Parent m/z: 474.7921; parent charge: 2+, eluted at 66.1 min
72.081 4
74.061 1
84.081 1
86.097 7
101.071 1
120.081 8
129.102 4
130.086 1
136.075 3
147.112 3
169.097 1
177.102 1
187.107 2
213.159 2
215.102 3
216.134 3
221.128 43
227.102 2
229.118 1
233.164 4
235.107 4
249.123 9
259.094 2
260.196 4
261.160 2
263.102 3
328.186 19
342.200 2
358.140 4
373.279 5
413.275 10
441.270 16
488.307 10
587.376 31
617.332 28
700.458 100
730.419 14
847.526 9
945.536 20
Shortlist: {"TFLVDLIK": 0.99}
PTMs: none
Calculated monoisotopic mass: 947.5692 Da
Precursor error: +0.5 ppm
Bond coverage: 7 of 7
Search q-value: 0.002
Protein: Maltose/maltodextrin-binding periplasmic protein (malE, P0AEX9)
Residues: 219-226
Organism: Escherichia coli
Neutral mass: 947.570 Da
Stretches of unproven order: none
Assigned peaks: 72.081 = imm(V) | 74.061 = a1+ | 84.081 = imm(K-NH3) | 86.097 = imm(L/I) | 120.081 = imm(F) | 129.102 = y1-H2O+ | 130.086 = y1-NH3+ | 147.112 = y1+ | 187.107 = VD-CO internal | 213.159 = LV internal | 215.102 = VD internal | 221.128 = a2+ | 229.118 = DL internal | 233.164 = FL-CO internal | 249.123 = b2+ | 260.196 = y2+ | 261.160 = FL internal | 328.186 = LVD internal | 342.200 = DLI internal | 373.279 = y3+ | 441.270 = LVDL internal | 488.307 = y4+ | 587.376 = y5+ | 700.458 = y6+ | 847.526 = y7+

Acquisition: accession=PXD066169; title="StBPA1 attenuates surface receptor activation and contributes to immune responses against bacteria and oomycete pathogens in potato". The sample was sourced from Solanum tuberosum. Experimental condition: material: recombinant protein (GST-StBPA) in vitro kinase reaction; treatment: MBP-StBAK1 kinase domain. Peptides were produced with trypsin as the protease. Acquisition was done on Q Exactive.